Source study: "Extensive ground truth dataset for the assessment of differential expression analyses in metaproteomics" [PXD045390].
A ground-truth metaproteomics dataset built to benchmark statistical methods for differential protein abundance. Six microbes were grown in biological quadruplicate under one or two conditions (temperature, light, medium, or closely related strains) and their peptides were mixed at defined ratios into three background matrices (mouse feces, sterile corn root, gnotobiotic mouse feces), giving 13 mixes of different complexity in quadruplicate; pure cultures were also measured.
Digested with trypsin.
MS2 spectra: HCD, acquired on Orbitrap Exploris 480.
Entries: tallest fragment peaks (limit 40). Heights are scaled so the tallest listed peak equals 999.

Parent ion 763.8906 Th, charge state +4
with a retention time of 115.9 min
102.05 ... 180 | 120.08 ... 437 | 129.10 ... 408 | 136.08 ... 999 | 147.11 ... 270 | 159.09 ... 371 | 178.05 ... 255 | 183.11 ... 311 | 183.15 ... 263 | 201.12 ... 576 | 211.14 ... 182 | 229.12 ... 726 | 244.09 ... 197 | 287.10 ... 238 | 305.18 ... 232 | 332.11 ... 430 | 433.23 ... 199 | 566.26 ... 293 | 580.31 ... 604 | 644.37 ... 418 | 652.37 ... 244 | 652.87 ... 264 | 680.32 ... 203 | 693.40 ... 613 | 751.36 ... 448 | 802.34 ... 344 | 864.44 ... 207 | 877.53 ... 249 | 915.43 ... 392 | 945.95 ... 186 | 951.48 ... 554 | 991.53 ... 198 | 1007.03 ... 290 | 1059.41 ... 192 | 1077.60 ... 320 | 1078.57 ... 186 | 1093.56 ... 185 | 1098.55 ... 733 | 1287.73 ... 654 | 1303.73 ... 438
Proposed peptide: LDYAVC[+57.0215]LPDKC[+57.0215]TAEIPLTDAM[+15.9949]IASLKK 0.60 / something unlisted 0.40
Observed mass: 3051.533 Da
Ions assigned: 136.08 immonium Y | 229.12 b2 | 201.12 a2 | 1303.73 y12 | 129.10 y1-H2O | 915.43 b16-NH3++ | 147.11 y1 | 652.87 y12++ M+1 | 877.53 y8 | 652.37 y12++ | 102.05 immonium E